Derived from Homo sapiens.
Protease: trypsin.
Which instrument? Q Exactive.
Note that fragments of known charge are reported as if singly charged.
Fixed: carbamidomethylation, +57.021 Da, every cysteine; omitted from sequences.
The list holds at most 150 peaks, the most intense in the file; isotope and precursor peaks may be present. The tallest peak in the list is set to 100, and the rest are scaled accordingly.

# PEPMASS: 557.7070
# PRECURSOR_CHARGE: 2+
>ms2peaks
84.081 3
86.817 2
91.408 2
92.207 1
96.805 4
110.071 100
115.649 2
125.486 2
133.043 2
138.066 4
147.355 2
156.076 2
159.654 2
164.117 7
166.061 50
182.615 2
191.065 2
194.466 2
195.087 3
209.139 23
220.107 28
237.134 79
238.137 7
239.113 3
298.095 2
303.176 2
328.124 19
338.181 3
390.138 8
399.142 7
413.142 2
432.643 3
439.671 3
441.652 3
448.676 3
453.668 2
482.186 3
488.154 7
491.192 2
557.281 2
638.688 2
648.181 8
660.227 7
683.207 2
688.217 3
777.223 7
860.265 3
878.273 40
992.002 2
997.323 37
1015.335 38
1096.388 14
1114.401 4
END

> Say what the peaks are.
191.065	y2
328.124	y3
488.154	y4
648.181	y5
777.223	y6
878.273	y7
1015.335	y8
237.134	b2
338.181	b3
491.192	b8++
860.265	y7-H2O
997.323	y8-H2O
453.668	b7-H2O++
482.186	b8-H2O++
209.139	a2
1114.401	parent
195.087	int. HG
239.113	int. HT
298.095	int. CH
110.071	immonium H
133.043	immonium C(cam)
238.137	b2 isotope

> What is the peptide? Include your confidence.
1. VHTECCHGD (confidence 99%)

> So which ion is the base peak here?
The m/z 110.071 peak is immonium H, meaning the immonium ion of histidine.

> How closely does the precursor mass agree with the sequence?
Error +2.4 ppm vs. calculated m/z 557.7057.

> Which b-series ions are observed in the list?
b2, b3 and b8.